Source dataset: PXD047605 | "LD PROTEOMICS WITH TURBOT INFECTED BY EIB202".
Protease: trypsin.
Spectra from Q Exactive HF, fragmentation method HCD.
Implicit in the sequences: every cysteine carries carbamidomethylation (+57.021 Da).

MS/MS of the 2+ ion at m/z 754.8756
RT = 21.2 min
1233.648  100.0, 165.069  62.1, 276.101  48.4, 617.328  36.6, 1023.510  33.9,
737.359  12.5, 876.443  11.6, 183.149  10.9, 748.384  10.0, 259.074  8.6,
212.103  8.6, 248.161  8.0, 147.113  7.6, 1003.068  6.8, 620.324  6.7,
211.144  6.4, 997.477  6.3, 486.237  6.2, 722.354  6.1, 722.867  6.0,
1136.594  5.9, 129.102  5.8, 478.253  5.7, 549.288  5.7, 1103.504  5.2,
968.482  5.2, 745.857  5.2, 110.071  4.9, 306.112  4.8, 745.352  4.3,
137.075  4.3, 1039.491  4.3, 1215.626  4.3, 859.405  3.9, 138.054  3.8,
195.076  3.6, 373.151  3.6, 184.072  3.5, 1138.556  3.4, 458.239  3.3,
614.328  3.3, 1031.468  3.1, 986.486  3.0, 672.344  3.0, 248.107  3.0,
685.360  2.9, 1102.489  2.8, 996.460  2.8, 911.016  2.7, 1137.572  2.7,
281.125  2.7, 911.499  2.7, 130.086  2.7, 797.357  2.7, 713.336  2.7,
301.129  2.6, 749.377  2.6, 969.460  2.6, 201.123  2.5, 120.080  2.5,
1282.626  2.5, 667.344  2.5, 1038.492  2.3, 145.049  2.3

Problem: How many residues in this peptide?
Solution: Length: 13 residues.

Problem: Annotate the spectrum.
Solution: 147.113 = y1 +K; 248.161 = y2 +T; 478.253 = y4 +TE; 549.288 = y5 +A; 620.324 = y6 +A; 748.384 = y7 +Q; 876.443 = y8 +Q; 1023.510 = y9 +F; 1136.594 = y10 +I; 1233.648 = y11 +P; 617.328 = y11²⁺; 276.101 = b2 +M[+15.9949]Q; 373.151 = b3 +P; 486.237 = b4 +I; 129.102 = y1-H2O; 130.086 = y1-NH3; 212.103 = b2-CH4SO; 259.074 = b2-NH3; 248.107 = a2; 183.149 = internal PI-CO; 211.144 = internal PI; 614.328 = internal PIFQQ; 120.080 = imm. F

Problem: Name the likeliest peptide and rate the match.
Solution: M[+15.9949]QPIFQQAATETK
Estimated confidence: firm
Other contenders: none in contention

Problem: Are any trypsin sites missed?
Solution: No.